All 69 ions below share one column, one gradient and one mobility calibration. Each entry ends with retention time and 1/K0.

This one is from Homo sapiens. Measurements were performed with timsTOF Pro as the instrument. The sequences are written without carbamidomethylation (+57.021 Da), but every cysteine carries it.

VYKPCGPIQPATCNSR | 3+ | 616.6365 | 31.7 min | 0.852
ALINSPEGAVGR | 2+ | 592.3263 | 41.7 min | 0.898
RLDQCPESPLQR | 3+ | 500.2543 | 33.0 min | 0.777
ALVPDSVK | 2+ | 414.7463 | 35.1 min | 0.779
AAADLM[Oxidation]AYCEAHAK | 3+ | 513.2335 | 31.0 min | 0.799
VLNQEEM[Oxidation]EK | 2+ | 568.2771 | 16.8 min | 0.881
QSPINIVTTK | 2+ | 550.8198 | 43.2 min | 0.849
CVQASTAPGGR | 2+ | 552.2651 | 16.4 min | 0.844
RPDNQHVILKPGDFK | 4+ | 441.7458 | 32.7 min | 0.814
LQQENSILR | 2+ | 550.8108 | 33.4 min | 0.866
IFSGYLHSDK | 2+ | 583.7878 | 36.4 min | 0.906
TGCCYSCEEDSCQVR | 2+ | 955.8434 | 28.3 min | 1.122
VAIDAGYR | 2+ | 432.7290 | 32.0 min | 0.789
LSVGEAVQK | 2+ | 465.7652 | 28.1 min | 0.797
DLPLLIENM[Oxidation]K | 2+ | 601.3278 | 66.8 min | 0.918
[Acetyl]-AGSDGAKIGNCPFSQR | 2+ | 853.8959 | 28.3 min | 1.038
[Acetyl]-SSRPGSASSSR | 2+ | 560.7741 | 29.1 min | 0.875
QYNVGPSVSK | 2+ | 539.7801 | 28.0 min | 0.856
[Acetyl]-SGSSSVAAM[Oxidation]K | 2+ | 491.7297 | 19.3 min | 0.843
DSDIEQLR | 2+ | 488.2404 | 31.7 min | 0.825
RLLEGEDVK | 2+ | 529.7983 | 25.5 min | 0.871
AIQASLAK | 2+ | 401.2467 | 25.0 min | 0.761
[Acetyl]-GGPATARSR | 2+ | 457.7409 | 16.0 min | 0.784
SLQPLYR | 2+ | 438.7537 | 35.9 min | 0.777
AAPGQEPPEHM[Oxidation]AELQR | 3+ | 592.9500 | 26.3 min | 0.816
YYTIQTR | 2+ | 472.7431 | 17.7 min | 0.799
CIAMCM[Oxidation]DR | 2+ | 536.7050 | 24.6 min | 0.831
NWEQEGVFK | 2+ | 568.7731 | 46.3 min | 0.891
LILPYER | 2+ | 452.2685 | 32.2 min | 0.810
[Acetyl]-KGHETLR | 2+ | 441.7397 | 4.6 min | 0.799
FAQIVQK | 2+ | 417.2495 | 28.9 min | 0.760
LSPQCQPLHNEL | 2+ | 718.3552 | 44.9 min | 0.975
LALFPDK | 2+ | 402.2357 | 51.9 min | 0.757
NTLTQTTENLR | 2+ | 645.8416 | 36.8 min | 0.938
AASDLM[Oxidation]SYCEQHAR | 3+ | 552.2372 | 27.1 min | 0.808
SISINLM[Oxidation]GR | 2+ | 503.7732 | 45.0 min | 0.826
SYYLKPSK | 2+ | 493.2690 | 21.0 min | 0.837
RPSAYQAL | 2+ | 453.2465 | 28.9 min | 0.787
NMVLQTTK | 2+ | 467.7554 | 27.1 min | 0.815
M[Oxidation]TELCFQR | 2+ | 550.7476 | 36.4 min | 0.871
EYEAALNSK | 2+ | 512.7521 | 25.2 min | 0.845
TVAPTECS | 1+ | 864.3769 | 22.6 min | 1.048
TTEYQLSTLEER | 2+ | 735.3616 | 47.8 min | 1.005
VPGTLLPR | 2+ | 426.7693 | 39.8 min | 0.807
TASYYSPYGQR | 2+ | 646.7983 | 33.6 min | 0.916
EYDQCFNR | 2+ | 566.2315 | 27.4 min | 0.863
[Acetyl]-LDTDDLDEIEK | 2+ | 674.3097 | 29.6 min | 0.951
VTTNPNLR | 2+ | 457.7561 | 21.7 min | 0.796
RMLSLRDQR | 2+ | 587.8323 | 40.7 min | 0.891
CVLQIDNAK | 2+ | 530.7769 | 37.0 min | 0.876
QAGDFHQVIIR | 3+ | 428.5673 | 39.5 min | 0.795
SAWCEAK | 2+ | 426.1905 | 18.0 min | 0.779
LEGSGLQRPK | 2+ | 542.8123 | 19.7 min | 0.878
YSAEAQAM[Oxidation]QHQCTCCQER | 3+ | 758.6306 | 21.3 min | 0.851
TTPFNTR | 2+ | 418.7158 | 22.6 min | 0.764
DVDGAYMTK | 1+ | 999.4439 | 30.1 min | 1.102
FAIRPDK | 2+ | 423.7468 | 24.1 min | 0.771
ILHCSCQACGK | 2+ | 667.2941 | 14.3 min | 0.956
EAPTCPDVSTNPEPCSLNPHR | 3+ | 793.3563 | 42.7 min | 0.888
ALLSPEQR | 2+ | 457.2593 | 30.3 min | 0.808
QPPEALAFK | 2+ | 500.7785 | 42.8 min | 0.833
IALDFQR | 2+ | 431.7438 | 47.1 min | 0.786
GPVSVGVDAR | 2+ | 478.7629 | 31.9 min | 0.813
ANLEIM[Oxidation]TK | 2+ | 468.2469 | 28.3 min | 0.806
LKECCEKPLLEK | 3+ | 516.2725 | 24.7 min | 0.841
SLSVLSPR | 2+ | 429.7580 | 34.5 min | 0.782
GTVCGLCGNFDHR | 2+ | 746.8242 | 35.8 min | 1.029
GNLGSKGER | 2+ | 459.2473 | 22.0 min | 0.793
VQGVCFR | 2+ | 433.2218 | 31.2 min | 0.789